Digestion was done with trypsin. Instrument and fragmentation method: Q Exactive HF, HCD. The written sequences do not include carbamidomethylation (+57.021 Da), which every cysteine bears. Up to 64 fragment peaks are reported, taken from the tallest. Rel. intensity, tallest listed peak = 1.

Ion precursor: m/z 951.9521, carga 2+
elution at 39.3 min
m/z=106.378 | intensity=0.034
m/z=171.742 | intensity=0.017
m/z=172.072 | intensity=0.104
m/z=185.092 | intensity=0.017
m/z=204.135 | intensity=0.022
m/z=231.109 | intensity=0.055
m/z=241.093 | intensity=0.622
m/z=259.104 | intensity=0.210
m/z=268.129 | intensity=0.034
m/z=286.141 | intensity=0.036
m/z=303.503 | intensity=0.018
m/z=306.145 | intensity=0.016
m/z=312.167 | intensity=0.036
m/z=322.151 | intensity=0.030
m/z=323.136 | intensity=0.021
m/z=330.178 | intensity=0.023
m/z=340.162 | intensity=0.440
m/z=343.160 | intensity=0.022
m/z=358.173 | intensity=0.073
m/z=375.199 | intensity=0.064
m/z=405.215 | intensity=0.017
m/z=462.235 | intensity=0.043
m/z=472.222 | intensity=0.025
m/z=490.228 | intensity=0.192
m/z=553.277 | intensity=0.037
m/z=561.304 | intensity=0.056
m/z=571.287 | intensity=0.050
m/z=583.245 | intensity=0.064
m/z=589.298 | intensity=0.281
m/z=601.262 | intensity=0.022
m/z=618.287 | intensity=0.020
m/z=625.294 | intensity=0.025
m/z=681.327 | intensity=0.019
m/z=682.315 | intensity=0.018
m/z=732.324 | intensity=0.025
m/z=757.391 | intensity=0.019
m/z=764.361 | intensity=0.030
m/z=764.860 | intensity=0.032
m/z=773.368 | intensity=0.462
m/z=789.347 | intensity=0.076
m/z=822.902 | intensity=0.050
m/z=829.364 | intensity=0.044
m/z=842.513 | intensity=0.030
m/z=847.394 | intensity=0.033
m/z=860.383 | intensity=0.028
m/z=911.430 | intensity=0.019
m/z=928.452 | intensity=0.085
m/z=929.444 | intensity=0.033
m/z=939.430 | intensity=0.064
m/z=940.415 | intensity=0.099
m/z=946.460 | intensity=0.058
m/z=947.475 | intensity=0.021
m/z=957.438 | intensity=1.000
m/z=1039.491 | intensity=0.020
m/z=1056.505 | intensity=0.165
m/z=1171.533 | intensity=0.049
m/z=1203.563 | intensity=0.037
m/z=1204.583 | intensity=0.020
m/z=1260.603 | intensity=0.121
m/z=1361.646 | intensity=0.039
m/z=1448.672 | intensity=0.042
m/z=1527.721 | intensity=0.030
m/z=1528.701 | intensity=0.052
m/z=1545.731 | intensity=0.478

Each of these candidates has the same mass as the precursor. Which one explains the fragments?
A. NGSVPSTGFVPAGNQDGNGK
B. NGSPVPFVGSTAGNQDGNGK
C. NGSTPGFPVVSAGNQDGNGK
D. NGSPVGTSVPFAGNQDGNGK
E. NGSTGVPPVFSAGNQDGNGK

A; NGSVPSTGFVPAGNQDGNGK. Ion matches (b and y): 22 for A, 12 for B, 11 for C, 13 for D and 11 for E.

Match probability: 99%
Fragment assignments: {"172.072": "b_2", "185.092": "int. PS", "204.135": "y_2", "231.109": "a_3", "241.093": "b_3-H2O", "259.104": "b_3", "268.129": "int. PST-H2O", "286.141": "int. PST", "306.145": "int. TGF", "330.178": "a_4", "340.162": "b_4-H2O", "343.160": "int. PSTG", "358.173": "b_4", "375.199": "y_4", "405.215": "int. TGFV", "490.228": "y_5", "583.245": "int. PAGNQD", "589.298": "int. PSTGFV", "601.262": "y_6-NH3", "618.287": "y_6", "625.294": "b_7-H2O", "681.327": "y_14^2", "682.315": "b_8-H2O", "732.324": "y_7", "764.361": "y_16-H2O^2", "764.860": "y_16-NH3^2", "773.368": "y_16^2", "789.347": "y_8", "822.902": "y_17^2", "847.394": "b_9", "860.383": "y_9", "928.452": "b_10-H2O", "929.444": "b_10-NH3", "939.430": "y_10-H2O", "940.415": "y_10-NH3", "946.460": "b_10", "957.438": "y_10", "1056.505": "y_11", "1260.603": "y_13", "1361.646": "y_14", "1448.672": "y_15", "1527.721": "y_16-H2O", "1528.701": "b_16", "1545.731": "y_16"}